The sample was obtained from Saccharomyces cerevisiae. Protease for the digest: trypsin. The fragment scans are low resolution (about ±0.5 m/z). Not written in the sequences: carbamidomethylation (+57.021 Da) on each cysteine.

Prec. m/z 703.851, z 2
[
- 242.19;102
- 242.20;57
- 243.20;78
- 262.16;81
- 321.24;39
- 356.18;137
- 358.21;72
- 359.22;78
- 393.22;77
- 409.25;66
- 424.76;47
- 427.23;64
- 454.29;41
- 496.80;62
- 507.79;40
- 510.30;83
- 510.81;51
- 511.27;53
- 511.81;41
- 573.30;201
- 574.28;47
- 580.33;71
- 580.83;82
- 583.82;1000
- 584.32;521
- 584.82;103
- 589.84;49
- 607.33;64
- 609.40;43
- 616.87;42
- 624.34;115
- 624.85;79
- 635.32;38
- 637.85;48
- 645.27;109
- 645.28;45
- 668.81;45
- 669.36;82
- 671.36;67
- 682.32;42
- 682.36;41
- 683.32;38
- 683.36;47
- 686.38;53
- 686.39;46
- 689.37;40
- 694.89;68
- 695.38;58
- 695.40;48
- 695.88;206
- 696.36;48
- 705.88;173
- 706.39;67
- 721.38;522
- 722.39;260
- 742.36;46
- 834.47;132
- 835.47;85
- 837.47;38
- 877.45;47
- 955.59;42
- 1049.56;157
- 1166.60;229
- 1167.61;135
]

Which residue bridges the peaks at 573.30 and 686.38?
The gap comes to 113.08. The residue that fits is leucine or isoleucine (L/I), residue mass 113.08.

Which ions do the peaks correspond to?
y2 +DK at 262.16 | y3 +F at 409.25 | y4 +T at 510.30 | y5 +N at 624.34 | y6 +P at 721.38 | y7 +L at 834.47 | y9 +SQ at 1049.56 | y11 2+ +AQ at 624.85 | b4 at 358.21 | b6 +SQ at 573.30 | b7 +L at 686.38 | y5-NH3 at 607.33 | b5-H2O at 427.23 | b7-NH3 at 669.36 | parent-H2O 2+ at 694.89 | b6 13C at 574.28 | y6 13C at 722.39 | y7 13C at 835.47

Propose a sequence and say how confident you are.
1) SAAQSQLPNTFDK	99%

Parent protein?
Suppressor of lethality of KEX2 GAS1 double null mutant protein 1 (SKG1, P36169), residues 276 to 288.